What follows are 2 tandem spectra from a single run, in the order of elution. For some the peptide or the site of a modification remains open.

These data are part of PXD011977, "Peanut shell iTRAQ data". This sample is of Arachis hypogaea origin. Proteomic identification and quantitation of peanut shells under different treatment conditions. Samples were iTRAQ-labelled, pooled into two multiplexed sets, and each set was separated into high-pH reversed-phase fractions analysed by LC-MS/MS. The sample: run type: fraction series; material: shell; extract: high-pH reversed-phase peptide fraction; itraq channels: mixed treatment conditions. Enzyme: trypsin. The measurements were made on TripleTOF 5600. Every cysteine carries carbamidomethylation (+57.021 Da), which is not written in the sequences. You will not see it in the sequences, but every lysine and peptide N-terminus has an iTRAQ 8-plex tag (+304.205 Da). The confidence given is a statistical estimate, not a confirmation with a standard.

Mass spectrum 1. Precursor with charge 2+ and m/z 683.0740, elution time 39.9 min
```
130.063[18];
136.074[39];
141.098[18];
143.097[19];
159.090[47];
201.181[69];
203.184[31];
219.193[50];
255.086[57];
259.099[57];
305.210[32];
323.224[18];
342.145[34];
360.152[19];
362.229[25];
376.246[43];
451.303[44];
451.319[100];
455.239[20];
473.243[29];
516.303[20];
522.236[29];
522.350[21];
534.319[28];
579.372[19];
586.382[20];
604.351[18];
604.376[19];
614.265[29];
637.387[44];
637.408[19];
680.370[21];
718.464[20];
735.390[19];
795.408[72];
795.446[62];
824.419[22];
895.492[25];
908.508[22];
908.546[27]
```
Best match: unidentified

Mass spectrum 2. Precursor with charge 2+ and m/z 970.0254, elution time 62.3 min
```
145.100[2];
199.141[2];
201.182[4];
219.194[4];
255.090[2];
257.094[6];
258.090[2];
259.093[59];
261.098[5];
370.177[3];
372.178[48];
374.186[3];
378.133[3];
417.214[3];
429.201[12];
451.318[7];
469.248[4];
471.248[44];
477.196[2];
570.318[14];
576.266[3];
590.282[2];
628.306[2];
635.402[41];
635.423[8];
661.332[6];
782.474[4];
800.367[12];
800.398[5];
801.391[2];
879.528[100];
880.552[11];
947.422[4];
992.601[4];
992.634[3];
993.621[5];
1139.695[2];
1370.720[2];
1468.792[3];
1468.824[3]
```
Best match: not identified